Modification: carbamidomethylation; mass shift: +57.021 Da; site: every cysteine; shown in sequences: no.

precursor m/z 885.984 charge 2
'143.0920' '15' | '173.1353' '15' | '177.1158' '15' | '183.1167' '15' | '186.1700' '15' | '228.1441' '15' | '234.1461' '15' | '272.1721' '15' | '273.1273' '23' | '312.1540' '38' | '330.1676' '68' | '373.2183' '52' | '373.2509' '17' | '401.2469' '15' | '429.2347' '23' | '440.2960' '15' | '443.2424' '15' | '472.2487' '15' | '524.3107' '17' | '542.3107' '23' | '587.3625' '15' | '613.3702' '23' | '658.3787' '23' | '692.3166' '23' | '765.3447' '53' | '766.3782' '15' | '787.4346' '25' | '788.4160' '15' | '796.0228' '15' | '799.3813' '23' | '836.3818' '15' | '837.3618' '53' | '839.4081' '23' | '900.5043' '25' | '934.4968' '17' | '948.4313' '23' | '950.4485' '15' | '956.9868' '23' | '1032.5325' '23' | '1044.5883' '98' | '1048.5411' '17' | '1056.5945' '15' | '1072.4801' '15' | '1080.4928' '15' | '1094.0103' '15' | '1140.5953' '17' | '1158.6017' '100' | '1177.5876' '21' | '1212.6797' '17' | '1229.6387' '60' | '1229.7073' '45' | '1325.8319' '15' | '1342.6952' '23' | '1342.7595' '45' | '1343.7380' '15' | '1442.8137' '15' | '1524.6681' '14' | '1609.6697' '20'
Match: VTEVLANGSLEATLTPR
Confidence: 0.99
Next best: none found
Mods: none
Chemical formula: C76H131N21O27
Backbone bonds with an ion: 11 of 16
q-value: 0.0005
Observed mass: 1769.953 Da
Fragment matches:
  1158.6017 y11
  1044.5883 y10
  330.1676 b3
  1229.6387 y12
  373.2183 y3
  312.1540 b3-H2O
  787.4346 y7
  900.5043 y8
  429.2347 b4
  542.3107 b5
  658.3787 y6
  524.3107 b5-H2O
  1140.5953 y11-H2O
  272.1721 y2
  587.3625 y5

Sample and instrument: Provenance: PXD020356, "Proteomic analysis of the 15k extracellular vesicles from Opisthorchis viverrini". Sample origin: Opisthorchis viverrini. Conditions of this sample: material: extracellular vesicles pelleting at 15,000 g (microvesicles); extract: EV cargo (luminal) proteins. The sample was digested using trypsin. Mass spectrometer: TripleTOF 6600.